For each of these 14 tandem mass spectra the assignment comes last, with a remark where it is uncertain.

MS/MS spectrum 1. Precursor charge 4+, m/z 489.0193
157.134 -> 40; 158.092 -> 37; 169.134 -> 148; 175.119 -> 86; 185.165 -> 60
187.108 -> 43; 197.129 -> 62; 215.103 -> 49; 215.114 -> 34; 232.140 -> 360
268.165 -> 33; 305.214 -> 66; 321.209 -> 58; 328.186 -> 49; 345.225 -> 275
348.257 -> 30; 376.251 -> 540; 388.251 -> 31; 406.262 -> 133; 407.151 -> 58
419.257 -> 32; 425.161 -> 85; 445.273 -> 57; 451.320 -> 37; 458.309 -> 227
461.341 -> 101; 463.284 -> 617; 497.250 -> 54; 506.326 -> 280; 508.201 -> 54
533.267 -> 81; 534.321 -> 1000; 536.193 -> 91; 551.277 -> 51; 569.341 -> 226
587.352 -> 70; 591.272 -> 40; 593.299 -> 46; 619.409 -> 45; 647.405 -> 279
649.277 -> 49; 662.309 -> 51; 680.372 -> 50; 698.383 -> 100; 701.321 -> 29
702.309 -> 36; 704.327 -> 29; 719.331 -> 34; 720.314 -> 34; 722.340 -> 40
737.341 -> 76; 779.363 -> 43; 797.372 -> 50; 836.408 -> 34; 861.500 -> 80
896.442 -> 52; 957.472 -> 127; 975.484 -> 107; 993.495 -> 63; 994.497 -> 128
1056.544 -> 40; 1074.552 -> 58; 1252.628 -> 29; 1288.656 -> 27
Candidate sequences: unassigned

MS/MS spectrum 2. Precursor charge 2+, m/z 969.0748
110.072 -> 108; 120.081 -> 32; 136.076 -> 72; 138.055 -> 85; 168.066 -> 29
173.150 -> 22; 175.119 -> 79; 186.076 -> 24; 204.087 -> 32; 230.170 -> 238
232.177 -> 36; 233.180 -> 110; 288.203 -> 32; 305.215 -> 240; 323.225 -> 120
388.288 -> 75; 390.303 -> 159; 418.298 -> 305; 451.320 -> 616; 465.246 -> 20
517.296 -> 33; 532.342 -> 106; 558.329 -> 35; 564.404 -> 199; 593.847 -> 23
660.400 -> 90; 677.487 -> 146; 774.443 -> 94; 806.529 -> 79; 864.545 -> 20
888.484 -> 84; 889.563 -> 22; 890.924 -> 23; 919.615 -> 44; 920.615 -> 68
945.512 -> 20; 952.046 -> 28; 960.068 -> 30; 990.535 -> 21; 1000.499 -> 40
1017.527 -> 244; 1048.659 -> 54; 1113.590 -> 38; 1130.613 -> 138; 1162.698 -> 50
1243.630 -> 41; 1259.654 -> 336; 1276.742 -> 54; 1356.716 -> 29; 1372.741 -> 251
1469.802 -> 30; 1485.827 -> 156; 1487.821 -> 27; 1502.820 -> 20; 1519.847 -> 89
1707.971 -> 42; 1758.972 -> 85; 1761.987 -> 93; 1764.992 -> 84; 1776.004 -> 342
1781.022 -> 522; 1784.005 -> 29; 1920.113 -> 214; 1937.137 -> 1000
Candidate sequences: unknown

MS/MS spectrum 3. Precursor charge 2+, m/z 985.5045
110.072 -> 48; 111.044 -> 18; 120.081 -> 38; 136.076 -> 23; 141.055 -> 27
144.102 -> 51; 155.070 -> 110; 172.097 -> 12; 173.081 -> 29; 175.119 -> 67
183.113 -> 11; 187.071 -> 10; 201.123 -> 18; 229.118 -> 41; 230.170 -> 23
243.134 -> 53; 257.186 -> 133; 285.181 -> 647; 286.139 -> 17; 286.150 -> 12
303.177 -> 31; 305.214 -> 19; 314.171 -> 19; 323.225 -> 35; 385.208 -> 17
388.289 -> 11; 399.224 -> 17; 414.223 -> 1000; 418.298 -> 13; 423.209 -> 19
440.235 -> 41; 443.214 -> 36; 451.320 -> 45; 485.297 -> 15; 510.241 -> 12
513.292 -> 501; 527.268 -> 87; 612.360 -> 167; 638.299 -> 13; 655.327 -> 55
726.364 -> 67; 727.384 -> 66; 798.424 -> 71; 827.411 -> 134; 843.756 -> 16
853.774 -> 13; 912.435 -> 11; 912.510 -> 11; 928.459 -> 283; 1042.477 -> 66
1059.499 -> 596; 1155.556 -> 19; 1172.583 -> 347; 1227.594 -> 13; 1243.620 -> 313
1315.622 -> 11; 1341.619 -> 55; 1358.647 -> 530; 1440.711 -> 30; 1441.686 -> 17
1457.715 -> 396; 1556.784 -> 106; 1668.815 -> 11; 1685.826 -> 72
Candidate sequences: no reliable match

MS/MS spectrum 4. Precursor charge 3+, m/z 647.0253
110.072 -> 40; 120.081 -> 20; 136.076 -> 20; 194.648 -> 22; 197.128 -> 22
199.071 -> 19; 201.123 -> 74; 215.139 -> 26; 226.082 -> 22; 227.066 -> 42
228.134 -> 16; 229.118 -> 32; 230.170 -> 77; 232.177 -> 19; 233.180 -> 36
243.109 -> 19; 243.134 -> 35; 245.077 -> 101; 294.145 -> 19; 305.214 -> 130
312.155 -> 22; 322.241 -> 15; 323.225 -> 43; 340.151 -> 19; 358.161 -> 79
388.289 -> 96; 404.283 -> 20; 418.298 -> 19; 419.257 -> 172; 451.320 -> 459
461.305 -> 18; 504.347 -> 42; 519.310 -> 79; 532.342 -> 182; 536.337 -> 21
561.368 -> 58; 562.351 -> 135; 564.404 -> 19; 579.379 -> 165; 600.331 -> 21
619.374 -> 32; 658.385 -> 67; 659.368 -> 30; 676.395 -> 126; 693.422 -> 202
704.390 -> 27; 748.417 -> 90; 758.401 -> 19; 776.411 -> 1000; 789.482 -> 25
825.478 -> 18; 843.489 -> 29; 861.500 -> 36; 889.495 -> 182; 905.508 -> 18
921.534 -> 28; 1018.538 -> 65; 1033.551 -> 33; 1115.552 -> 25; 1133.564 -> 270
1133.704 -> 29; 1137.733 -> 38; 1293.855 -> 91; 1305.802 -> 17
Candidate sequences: unidentified

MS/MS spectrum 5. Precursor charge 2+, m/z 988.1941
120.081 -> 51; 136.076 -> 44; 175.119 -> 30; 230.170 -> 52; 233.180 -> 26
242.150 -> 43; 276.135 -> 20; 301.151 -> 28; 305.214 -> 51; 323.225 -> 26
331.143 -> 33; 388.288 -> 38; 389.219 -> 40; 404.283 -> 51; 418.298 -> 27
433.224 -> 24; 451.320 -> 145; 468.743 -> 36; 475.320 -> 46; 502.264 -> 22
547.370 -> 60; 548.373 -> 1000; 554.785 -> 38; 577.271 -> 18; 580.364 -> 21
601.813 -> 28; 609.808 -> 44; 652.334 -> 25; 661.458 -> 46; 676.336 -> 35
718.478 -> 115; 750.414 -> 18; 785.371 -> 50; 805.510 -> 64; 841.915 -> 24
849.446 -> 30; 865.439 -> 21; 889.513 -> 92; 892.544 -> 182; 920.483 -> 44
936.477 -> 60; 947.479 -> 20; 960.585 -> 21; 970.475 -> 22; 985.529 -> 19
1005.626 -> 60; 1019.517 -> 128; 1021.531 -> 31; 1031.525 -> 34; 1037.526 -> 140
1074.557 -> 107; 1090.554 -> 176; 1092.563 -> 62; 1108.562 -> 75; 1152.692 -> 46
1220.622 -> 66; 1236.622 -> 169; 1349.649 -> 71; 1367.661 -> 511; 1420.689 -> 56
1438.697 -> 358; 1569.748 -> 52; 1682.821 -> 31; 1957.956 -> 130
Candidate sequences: unidentified

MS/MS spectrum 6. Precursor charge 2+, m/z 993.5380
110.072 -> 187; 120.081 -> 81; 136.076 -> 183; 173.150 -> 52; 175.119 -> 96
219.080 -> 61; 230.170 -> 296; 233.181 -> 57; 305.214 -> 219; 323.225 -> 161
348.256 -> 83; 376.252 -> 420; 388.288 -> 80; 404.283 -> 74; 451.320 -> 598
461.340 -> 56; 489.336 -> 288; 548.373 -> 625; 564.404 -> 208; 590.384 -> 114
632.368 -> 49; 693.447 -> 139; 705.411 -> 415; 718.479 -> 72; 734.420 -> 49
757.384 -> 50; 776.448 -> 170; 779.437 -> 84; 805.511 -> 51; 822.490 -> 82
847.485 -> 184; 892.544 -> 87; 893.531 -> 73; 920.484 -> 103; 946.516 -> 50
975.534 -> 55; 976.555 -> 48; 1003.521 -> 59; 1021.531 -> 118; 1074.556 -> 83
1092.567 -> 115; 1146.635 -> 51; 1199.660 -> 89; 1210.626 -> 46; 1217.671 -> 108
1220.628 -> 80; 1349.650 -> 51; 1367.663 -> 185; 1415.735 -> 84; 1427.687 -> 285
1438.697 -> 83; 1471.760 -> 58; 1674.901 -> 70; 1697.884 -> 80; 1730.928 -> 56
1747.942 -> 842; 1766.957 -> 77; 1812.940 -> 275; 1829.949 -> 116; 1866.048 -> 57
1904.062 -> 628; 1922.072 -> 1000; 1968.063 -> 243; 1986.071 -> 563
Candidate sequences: no reliable match

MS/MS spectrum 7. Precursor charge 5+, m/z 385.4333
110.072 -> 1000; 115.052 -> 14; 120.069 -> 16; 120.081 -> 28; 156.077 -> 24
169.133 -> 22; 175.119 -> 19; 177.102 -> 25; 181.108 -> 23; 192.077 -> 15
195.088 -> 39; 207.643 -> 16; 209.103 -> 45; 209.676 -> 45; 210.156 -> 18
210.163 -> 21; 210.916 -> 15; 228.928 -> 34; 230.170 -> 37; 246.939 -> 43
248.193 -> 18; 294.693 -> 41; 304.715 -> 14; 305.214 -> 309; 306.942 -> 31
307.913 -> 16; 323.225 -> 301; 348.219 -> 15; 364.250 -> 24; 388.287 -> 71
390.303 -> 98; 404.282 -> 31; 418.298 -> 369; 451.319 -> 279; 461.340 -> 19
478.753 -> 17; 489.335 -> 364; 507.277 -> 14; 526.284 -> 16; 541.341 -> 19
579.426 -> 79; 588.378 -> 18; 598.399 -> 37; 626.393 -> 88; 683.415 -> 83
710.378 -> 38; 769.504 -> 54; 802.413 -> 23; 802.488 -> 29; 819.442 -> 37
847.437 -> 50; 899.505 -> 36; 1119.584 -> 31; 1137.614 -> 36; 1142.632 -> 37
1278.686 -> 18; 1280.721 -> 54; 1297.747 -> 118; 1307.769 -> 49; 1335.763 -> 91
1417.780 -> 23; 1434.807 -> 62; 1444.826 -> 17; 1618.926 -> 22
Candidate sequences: no reliable match

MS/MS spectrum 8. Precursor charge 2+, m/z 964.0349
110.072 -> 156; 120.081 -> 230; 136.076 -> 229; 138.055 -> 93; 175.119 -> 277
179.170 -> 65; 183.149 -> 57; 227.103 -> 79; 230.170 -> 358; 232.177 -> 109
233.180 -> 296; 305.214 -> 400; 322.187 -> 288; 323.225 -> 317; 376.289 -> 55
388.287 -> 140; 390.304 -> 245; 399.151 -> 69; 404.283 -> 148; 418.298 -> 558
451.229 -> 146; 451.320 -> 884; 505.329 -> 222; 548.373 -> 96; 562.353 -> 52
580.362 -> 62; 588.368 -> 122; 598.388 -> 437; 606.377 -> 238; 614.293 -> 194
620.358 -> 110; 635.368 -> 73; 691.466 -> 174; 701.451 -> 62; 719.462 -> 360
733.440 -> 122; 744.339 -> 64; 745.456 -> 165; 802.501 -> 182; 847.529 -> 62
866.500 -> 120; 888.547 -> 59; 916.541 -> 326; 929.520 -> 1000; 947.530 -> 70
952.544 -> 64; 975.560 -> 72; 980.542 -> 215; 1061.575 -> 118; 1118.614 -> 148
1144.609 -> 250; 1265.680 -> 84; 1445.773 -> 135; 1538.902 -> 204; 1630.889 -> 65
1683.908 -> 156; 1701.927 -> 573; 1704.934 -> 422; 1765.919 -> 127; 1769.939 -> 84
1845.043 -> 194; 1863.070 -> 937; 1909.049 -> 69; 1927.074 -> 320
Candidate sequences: no confident match

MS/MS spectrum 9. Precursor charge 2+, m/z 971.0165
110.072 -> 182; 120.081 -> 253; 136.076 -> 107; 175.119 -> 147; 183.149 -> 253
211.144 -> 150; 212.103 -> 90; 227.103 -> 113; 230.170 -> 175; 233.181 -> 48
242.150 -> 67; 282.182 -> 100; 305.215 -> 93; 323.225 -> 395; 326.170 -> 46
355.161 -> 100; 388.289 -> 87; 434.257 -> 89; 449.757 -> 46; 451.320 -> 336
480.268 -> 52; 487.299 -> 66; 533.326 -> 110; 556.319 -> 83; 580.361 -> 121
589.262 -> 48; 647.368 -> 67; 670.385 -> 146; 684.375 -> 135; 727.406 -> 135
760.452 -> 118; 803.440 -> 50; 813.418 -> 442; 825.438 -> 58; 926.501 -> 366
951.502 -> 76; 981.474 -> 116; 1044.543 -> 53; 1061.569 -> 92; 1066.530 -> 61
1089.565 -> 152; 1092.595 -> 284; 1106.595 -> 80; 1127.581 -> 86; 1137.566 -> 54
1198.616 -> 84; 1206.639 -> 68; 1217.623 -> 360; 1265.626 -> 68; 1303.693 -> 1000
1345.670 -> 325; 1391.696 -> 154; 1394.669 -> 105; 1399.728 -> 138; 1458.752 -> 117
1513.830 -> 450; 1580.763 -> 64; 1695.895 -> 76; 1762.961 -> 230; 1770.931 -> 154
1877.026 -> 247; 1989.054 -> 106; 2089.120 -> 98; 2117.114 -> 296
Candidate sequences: no peptide assigned

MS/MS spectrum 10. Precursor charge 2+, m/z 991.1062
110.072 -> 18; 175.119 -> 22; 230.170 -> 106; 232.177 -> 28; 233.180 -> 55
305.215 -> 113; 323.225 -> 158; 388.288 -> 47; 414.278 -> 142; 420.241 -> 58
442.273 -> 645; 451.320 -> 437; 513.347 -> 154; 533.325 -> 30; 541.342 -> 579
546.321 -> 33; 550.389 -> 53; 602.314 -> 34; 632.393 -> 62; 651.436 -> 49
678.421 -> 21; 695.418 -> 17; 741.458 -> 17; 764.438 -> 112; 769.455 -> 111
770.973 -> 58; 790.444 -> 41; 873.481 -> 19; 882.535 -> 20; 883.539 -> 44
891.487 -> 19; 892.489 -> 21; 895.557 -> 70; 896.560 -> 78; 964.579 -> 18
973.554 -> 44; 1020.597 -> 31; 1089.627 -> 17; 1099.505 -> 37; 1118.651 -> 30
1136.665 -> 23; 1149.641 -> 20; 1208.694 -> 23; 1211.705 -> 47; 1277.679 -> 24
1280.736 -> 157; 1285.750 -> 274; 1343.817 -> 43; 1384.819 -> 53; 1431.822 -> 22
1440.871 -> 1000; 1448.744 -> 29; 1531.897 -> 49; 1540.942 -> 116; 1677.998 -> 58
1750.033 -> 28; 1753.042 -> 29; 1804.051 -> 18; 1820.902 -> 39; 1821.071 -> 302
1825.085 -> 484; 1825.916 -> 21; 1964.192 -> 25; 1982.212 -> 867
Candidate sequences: no peptide assigned

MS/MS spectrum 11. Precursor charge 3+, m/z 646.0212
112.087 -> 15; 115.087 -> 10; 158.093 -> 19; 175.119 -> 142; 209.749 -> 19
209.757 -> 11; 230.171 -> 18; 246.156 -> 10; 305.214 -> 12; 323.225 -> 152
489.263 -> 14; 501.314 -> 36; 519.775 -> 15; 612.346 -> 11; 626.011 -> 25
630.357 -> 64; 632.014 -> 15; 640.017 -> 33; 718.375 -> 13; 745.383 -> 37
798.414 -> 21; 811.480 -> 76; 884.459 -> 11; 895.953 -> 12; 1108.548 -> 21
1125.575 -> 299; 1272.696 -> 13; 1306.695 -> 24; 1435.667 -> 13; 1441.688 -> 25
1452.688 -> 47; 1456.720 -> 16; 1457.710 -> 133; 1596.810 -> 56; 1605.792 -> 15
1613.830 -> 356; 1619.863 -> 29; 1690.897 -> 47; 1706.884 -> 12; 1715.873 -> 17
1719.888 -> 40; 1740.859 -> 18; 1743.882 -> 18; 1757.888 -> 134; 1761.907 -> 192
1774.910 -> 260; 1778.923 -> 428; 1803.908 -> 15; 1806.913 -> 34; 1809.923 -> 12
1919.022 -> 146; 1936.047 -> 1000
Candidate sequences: unidentified

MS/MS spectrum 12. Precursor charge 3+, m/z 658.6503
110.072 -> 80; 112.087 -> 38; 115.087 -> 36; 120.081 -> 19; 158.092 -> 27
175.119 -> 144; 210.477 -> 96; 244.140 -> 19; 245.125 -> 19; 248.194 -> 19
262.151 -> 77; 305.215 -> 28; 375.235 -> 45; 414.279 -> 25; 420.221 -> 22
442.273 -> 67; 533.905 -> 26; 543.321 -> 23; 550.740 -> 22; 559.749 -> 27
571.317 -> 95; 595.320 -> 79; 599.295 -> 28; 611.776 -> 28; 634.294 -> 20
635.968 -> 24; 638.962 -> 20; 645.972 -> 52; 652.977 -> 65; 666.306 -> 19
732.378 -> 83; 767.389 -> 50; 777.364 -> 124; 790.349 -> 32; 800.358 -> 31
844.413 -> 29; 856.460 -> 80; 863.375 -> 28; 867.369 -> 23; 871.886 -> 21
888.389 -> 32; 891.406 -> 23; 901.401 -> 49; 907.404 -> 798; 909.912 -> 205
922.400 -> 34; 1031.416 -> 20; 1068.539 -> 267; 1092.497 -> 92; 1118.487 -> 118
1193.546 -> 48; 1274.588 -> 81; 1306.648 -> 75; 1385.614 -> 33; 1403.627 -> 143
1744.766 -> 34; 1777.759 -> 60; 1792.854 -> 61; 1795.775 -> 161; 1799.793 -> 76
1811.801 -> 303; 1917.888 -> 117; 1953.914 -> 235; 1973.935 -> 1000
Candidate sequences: none found

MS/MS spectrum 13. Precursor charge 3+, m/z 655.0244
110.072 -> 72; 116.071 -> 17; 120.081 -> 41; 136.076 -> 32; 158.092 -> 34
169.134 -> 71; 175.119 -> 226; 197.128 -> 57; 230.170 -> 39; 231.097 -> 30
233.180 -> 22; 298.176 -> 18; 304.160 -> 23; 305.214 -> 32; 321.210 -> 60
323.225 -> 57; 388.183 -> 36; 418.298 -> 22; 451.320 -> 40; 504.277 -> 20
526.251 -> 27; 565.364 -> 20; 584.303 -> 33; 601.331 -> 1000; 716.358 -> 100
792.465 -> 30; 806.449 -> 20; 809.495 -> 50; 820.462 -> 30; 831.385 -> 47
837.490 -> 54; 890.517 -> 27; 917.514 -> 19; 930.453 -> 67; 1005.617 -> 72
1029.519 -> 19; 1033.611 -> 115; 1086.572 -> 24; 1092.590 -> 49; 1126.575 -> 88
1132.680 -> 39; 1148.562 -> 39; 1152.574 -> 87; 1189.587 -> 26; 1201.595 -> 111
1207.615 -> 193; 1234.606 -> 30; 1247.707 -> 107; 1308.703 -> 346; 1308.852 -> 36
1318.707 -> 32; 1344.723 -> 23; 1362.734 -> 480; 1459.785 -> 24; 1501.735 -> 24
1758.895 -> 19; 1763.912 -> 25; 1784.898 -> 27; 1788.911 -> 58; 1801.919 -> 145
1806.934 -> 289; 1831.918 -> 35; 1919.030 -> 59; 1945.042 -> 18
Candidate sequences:
1. [TMTpro]-RDVEMQVSIPVETR, probability 0.30
Peak identities: y1-17 = 158.09; y1 = 175.12; internal SIP = 298.18; cleaved tag = 305.21; y3-17 = 388.18; y4 = 504.28; y5-17 = 584.30; y5 = 601.33; b9-18 = 1344.72; b9 = 1362.73; b10 = 1459.79

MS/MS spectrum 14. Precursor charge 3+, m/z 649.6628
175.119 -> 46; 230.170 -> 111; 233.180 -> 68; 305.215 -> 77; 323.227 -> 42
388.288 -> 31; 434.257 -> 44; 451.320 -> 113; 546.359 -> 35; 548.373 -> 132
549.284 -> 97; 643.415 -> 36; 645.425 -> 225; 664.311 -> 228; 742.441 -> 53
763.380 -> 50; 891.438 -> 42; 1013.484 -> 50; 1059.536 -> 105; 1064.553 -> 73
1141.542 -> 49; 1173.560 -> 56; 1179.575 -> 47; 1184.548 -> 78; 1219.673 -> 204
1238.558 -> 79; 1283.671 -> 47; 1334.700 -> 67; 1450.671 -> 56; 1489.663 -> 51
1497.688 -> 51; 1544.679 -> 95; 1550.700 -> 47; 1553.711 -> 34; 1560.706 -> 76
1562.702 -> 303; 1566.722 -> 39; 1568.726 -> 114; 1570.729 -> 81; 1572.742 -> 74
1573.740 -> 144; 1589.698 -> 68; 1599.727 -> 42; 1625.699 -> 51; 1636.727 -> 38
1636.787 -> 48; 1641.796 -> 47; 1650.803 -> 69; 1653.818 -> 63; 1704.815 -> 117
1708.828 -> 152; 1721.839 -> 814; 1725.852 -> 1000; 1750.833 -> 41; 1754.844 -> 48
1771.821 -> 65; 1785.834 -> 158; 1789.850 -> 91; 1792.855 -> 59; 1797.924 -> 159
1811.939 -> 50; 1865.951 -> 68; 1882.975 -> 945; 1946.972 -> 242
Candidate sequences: no confident match

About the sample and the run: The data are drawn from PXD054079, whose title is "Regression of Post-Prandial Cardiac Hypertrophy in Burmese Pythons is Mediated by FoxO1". Taxonomy: Python bivittatus. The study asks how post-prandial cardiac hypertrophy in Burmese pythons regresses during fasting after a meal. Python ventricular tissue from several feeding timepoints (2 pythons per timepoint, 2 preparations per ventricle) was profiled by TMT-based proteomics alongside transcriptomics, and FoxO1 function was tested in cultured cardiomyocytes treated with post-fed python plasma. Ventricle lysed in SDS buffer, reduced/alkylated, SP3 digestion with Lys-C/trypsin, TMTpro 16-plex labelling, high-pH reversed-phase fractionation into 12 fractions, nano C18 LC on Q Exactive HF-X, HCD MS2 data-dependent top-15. Enzyme used for proteolysis: trypsin. MS/MS acquired on Q Exactive HF-X. The peak lists were processed by MaxQuant, which moves fragments of known charge to their 1+ m/z.